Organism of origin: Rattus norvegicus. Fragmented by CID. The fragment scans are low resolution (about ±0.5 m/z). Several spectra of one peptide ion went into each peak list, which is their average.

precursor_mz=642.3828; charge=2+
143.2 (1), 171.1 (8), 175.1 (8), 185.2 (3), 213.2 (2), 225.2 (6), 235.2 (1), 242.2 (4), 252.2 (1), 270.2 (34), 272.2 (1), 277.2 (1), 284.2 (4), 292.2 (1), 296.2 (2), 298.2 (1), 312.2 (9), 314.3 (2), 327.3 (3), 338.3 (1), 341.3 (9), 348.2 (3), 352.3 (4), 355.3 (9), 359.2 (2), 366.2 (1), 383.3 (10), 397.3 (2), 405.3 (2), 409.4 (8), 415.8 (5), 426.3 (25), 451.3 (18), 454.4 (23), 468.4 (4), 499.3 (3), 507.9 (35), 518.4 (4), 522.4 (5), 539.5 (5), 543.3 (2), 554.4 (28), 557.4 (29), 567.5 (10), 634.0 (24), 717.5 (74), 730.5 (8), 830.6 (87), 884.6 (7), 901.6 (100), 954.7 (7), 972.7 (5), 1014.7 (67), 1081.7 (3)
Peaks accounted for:
175.1 → y(1) +R
312.2 → y(2) +H
426.3 → y(3) +N
554.4 → y(4) +K
717.5 → y(5) +Y
830.6 → y(6) +L
415.8 → y(6)++
901.6 → y(7) +A
451.3 → y(7)++
1014.7 → y(8) +L
507.9 → y(8)++
557.4 → y(9)++ +V
171.1 → b(2) +GL
270.2 → b(3) +V
383.3 → b(4) +L
454.4 → b(5) +A
567.5 → b(6) +L
730.5 → b(7) +Y
972.7 → b(9) +KN
884.6 → y(7)-NH3
252.2 → b(3)-H2O
954.7 → b(9)-H2O
143.2 → a(2)
242.2 → a(3)
355.3 → a(4)
539.5 → a(6)
1081.7 → a(10)
Best hit: GLVLALYKNHR
Estimated confidence: confident, 99%
Modifications: none | Chemical formula: C59H98N18O14 | Intensity explained: 86% | Cleavages seen: 9 of 10 | Protein match: Serum paraoxonase/arylesterase 1 (Pon1, P55159) | Taxon: Rattus norvegicus | Order not shown by the fragments: G1-L2